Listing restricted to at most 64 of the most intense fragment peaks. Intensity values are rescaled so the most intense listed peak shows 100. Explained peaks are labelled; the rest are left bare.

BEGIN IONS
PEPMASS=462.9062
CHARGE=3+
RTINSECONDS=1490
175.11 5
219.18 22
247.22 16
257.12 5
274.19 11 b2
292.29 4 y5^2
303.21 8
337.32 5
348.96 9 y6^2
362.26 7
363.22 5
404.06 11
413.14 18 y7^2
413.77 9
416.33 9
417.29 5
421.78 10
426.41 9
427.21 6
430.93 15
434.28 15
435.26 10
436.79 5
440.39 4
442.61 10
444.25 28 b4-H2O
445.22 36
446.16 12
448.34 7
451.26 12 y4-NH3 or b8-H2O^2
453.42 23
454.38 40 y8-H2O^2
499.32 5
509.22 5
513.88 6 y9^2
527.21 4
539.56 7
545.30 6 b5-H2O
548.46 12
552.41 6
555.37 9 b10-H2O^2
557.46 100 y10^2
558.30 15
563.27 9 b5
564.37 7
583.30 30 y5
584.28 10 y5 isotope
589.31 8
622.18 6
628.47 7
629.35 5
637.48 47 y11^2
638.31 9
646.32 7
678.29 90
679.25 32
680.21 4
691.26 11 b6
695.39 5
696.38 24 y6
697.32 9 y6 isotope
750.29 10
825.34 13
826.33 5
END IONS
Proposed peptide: LC(cam)STTQLDAHLK
Match confidence: 99%
Modified residues: carbamidomethylation on C2; Elemental formula: C58H99N17O20S; Matched intensity: 42%; Cleavages seen: 6 of 11; From protein: Calponin-homology (CH) domain-containing protein (CHLRE_17g720500v5, A0A2K3CQA4); Location: 891-902; Species: Chlamydomonas reinhardtii; Stretches of unproven order: D8-K12

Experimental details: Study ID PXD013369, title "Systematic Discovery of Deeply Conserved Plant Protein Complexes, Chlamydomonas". Derived from Chlamydomonas reinhardtii. The sample: run type: fraction series; material: whole cells; fraction: 50. The sample was digested using trypsin. Fragment ions were generated by CID. Expect fragment mass errors of up to 0.5 m/z.